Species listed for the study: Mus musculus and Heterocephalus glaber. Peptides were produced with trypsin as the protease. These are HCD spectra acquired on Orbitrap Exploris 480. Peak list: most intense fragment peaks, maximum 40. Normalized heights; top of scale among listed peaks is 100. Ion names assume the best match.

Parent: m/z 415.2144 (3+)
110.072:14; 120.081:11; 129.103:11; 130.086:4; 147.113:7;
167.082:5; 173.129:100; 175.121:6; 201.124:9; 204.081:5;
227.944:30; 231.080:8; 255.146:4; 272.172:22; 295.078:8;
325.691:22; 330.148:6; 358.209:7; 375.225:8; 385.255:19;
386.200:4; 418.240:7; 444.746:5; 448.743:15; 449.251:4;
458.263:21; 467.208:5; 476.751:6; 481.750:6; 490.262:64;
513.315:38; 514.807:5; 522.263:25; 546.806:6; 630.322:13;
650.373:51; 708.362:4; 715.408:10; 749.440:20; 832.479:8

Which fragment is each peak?
175.121 [y(1)], 272.172 [y(2)], 385.255 [y(3)], 513.315 [y(4)], 650.373 [y(5)], 325.691 [y(5)++], 749.440 [y(6)], 375.225 [y(6)++], 448.743 [y(7)++], 522.263 [y(8)++], 201.124 [b(2)], 255.146 [y(2)-NH3], 832.479 [y(7)-CH4SO], 490.262 [y(8)-CH4SO++], 330.148 [b(3)-H2O], 173.129 [a(2)], 295.078 [M[Oxidation]M[Oxidation] internal], 110.072 [immonium H]

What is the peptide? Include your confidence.
SLM[Oxidation]M[Oxidation]VHQLPR
How sure: 99%

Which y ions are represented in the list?
y1, y2, y3, y4, y5, y6, y7 and y8.